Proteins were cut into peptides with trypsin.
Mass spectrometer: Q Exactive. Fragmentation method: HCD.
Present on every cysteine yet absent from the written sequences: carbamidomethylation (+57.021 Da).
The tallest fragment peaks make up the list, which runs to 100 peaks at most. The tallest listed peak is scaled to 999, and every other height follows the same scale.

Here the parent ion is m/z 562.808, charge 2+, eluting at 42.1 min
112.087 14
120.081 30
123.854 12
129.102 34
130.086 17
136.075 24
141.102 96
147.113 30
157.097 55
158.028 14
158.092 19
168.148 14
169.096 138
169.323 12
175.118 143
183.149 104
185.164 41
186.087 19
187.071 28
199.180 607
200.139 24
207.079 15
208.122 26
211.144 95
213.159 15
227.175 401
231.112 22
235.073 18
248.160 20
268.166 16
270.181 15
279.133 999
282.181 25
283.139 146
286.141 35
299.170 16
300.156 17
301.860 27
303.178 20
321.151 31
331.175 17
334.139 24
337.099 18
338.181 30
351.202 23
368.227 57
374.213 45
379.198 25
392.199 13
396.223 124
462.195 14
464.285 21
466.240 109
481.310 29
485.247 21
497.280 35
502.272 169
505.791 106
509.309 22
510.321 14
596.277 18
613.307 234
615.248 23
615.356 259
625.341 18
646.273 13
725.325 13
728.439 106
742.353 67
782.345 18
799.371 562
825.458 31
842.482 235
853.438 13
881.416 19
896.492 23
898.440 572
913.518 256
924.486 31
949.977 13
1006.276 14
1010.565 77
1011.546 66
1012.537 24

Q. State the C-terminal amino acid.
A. Arginine (R).

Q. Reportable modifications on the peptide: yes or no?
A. No, there is none to report.

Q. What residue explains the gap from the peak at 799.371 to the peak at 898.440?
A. The gap comes to 99.069. The residue that fits is valine (V), residue mass 99.068.

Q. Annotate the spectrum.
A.
m/z 175.12: y(1)
m/z 338.18: y(2)
m/z 466.24: y(4)
m/z 613.31: y(5)
m/z 742.35: y(6)
m/z 799.37: y(7)
m/z 898.44: y(8)
m/z 227.18: b(2)
m/z 158.09: y(1)-NH3
m/z 321.15: y(2)-NH3
m/z 596.28: y(5)-NH3
m/z 725.33: y(6)-NH3
m/z 782.35: y(7)-NH3
m/z 881.42: y(8)-NH3
m/z 199.18: a(2)
m/z 129.10: internal-VG-CO
m/z 157.10: internal-VG
m/z 185.16: internal-LV-CO
m/z 187.07: internal-GE
m/z 213.16: internal-LV
m/z 270.18: internal-LVG
m/z 286.14: internal-VGE
m/z 334.14: internal-GEF
m/z 112.09: imm R-NH3
m/z 120.08: imm F
m/z 136.08: imm Y

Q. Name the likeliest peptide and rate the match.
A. {"LLVGEFGAYR": "99%"}